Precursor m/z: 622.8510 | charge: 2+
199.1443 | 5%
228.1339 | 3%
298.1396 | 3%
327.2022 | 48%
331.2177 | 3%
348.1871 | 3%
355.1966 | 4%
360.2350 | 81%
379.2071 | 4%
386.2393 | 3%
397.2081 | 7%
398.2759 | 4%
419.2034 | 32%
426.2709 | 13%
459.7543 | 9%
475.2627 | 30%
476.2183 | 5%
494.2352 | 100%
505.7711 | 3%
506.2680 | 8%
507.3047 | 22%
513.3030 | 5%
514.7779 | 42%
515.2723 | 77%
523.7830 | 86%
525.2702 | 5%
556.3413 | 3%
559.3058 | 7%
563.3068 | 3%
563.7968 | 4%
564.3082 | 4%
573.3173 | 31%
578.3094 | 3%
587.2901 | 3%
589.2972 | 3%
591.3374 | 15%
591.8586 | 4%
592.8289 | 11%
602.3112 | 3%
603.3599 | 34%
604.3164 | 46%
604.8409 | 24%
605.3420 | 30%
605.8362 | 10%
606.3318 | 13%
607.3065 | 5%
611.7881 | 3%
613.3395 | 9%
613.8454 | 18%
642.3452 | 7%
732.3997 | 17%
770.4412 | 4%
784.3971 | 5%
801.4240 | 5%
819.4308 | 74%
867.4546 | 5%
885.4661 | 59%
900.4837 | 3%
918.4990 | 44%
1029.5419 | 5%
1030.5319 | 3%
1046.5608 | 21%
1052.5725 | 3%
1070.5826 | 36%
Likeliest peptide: VVQVSEKDGKR
Confidence: secure
Also possible: none in contention
PTMs: none
Formula: C52H93N17O18
Theoretical neutral mass: 1243.6884 Da
Cleavages seen: 9 of 10
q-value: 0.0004
Residues the ladder does not order: G9-K10
Annotation: 199.1443: b2, 228.1339: internal VQ, 327.2022: b3, 360.2350: y3, 398.2759: a4, 426.2709: b4, 459.7543: y8^2, 475.2627: y4, 513.3030: b5, 514.7779: y9-H2O^2, 515.2723: y9-NH3^2, 523.7830: y9^2, 564.3082: y10-H2O^2, 573.3173: y10^2, 603.3599: y5, 613.8454: p-H2O^2, 642.3452: b6, 732.3997: y6, 770.4412: b7, 801.4240: y7-H2O, 819.4308: y7, 867.4546: b8-H2O, 885.4661: b8, 900.4837: y8-H2O, 918.4990: y8, 1046.5608: y9, 1052.5725: b10-H2O, 1070.5826: b10

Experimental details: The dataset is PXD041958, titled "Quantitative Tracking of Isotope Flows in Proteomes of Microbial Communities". Digestion protease: trypsin. The instrument in this experiment was LTQ Orbitrap Velos; ions were fragmented by CID.